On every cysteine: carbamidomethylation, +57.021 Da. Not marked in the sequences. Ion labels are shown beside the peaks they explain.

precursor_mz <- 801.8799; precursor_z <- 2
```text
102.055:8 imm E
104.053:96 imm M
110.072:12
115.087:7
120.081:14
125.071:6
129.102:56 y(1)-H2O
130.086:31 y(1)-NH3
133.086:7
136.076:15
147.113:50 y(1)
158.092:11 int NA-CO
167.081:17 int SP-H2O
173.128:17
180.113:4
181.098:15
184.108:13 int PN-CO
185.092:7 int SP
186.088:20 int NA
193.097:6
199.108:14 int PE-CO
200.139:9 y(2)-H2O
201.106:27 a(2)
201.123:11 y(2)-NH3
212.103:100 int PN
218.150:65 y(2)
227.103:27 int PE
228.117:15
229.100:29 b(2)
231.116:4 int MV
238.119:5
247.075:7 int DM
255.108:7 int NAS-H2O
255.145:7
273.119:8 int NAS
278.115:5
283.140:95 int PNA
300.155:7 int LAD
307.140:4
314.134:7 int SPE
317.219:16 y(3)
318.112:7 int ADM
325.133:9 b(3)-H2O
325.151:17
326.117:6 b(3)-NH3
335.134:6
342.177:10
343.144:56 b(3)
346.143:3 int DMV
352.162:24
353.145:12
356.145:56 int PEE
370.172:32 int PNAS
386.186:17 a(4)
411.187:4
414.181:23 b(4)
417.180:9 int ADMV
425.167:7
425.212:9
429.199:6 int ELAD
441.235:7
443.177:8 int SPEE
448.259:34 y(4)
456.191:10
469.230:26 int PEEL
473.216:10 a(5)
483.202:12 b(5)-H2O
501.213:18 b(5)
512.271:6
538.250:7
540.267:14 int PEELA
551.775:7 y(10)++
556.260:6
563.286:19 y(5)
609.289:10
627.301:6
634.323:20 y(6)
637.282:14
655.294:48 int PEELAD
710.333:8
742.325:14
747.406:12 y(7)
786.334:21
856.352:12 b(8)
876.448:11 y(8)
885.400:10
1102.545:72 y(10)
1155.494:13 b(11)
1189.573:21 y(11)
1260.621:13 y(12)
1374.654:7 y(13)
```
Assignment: MPNASPEELADMVAK (confidence 99%)
Error: +1.4 ppm; Share of listed intensity explained: 79%; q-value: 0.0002; Protein: Vitamin D-binding protein (Gc, P04276); Location: 430-444; Observed mass: 1601.745 Da; Residues the ladder does not order: M1-P2, P6-E7

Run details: The sample was taken from Rattus norvegicus. Proteolysis was carried out with trypsin.